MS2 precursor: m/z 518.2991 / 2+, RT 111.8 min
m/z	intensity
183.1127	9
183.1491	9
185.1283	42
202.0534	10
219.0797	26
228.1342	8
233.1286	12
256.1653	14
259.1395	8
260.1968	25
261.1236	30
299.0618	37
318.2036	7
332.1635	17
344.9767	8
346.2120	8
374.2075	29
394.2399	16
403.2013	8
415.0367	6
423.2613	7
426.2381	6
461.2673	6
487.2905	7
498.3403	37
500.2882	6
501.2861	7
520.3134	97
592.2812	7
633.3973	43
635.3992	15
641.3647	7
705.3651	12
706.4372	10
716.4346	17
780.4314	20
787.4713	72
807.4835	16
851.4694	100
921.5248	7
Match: AIAM[Oxidation]LPYIK (confidence 99%)
Modified residues: oxidation on M4
Theoretical neutral mass: 1034.5834 Da
Mass error: +0.2 ppm
Bonds covered: 6 of 8
From protein: Alpha-amylase family protein (CT0977, Q8KDR8)
Measured neutral mass: 1034.584 Da
Peak identities:
y2	260.1968
y3	423.2613
y4	520.3134
y5	633.3973
y6	780.4314
y7	851.4694
y7++	426.2381
b2	185.1283
b3	256.1653
b4	403.2013
y6-CH4SO	716.4346
y7-CH4SO	787.4713
y7-CH4SO++	394.2399
int. AM[Oxidation]	219.0797
int. PY-CO	233.1286
int. PY	261.1236
int. IAM[Oxidation]	332.1635
int. LPY	374.2075
int. LPYI	487.2905

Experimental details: The biological material was derived from Chlorobaculum tepidum TLS. Proteins were subjected to digestion with trypsin. Fragmentation = HCD.